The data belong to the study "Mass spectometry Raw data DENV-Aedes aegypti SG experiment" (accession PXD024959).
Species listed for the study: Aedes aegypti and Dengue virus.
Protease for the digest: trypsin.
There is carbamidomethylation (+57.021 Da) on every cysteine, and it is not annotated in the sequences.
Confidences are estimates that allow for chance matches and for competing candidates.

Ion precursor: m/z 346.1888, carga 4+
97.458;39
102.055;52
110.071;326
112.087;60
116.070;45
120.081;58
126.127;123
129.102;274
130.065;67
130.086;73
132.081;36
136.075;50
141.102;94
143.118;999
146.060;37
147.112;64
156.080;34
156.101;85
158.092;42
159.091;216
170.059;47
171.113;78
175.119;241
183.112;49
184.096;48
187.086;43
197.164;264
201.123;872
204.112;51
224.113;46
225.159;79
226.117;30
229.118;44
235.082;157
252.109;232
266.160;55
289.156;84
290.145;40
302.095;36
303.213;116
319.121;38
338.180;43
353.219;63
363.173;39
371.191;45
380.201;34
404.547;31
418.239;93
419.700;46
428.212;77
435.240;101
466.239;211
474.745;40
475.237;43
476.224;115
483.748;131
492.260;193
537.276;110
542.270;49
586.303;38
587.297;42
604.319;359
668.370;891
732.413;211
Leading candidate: GIDINHKWDRK (confident)
Elemental formula: C61H96N20O17; Precursor mass error: -0.1 ppm; Share of listed intensity explained: 41%; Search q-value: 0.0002; Protein match: Large ribosomal subunit protein eL18 (RpL18, Q1HR62); Residues: 2-12; Observed mass: 1380.726 Da; Stretches of unproven order: G1-I2, D3-I4
Peak labels: a2 = 143.12 | y4 = 604.32 | Imm-H = 110.07 | y1-H2O = 129.10 | Imm-W = 159.09 | y5 = 732.41 | y7 2+ = 492.26 | y7-NH3 2+ = 483.75 | y2 = 303.21 | y6 2+ = 435.24 | y3 = 418.24 | b2 = 171.11 | y1-NH3 = 130.09 | y1 = 147.11 | Imm-R-NH3 = 112.09 | y4-NH3 = 587.30 | y4-H2O = 586.30 | internal NHK = 380.20 | y9 3+ = 404.55